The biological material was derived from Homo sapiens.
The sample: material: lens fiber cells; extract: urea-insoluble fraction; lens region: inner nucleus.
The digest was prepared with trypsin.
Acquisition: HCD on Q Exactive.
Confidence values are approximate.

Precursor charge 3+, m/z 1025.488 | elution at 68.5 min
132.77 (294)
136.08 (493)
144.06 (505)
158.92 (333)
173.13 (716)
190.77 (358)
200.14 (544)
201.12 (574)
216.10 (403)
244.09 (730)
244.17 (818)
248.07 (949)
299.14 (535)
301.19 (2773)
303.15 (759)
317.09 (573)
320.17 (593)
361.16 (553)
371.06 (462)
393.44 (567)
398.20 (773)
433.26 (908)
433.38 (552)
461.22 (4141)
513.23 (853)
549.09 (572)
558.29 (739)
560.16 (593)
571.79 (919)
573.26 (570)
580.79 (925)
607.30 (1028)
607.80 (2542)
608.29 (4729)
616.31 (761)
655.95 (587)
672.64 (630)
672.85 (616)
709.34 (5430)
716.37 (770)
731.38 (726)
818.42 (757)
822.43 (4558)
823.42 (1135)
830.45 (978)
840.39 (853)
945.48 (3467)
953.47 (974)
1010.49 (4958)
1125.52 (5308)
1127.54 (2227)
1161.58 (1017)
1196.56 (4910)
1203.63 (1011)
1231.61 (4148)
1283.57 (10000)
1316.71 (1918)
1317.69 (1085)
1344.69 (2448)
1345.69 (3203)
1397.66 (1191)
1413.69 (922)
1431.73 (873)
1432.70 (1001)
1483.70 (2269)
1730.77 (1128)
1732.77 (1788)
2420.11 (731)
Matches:
* YRLPSNVDQSALSC[+57.0215]SLSADGMLTFC[+57.0215]GPK (very strong)
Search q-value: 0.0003 | Precursor neutral mass: 3073.442 Da | Residues whose order the peaks leave open: Y1-R2, P4-N6, Q9-S10, S15-L16, P27-K28
Marked peaks: 1283.57 = y12 | 709.34 = y6 | 1125.52 = y10 | 1010.49 = y9 | 1196.56 = y11 | 608.29 = y5 | 822.43 = y7 | 1231.61 = b11 | 461.22 = y4 | 945.48 = b8 | 1345.69 = b12 iso1 | 301.19 = y3 | 607.80 = b11-NH3²⁺ | 1344.69 = b12 | 1483.70 = y14 | 1730.77 = y16 | 607.30 = b11-H2O²⁺ | 830.45 = b7 | 953.47 = y8 | 248.07 = internal SC[+57.0215] | 580.79 = b10²⁺ | 571.79 = b10-H2O²⁺ | 433.26 = b3 | 1431.73 = b13 | 513.23 = internal PSNVD | 244.17 = y2 | 398.20 = internal PSNV | 716.37 = b13²⁺ | 616.31 = b11²⁺ | 303.15 = b2-NH3 | 244.09 = internal DQ | 731.38 = b6 | 173.13 = internal LS-CO | 672.85 = b12²⁺ | 320.17 = b2 | 201.12 = internal LS | 299.14 = internal PSN | 136.08 = imm(Y) | 216.10 = internal QS